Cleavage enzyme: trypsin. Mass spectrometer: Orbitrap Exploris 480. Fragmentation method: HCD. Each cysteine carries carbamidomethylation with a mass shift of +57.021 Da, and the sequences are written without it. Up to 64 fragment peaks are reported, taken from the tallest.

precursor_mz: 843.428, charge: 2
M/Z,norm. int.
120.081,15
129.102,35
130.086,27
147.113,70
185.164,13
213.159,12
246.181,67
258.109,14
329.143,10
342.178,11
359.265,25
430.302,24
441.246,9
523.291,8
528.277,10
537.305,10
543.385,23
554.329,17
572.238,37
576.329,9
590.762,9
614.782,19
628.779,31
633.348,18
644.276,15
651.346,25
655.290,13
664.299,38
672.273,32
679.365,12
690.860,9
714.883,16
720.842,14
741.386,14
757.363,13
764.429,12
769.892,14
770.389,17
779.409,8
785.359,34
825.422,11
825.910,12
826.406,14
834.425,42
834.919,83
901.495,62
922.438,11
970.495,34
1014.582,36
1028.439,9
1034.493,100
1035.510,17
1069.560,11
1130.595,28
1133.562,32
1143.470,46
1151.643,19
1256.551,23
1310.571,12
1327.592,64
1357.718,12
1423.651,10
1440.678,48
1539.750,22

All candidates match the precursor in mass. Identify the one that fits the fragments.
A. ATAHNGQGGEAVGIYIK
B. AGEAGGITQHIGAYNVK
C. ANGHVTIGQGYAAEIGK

Select B (AGEAGGITQHIGAYNVK).

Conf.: 0.99
Marked peaks:
m/z 147.113: y1
m/z 246.181: y2
m/z 523.291: y4
m/z 651.346: y6
m/z 764.429: y7
m/z 901.495: y8
m/z 1130.595: y10
m/z 1357.718: y13
m/z 679.365: y13++
m/z 714.883: y14++
m/z 779.409: y15++
m/z 258.109: b3
m/z 329.143: b4
m/z 922.438: b10
m/z 1035.510: b11
m/z 1440.678: b15
m/z 720.842: b15++
m/z 1539.750: b16
m/z 770.389: b16++
m/z 129.102: y1-H2O
m/z 130.086: y1-NH3
m/z 1423.651: b15-NH3
m/z 834.425: prec-H2O++
m/z 834.919: prec-NH3++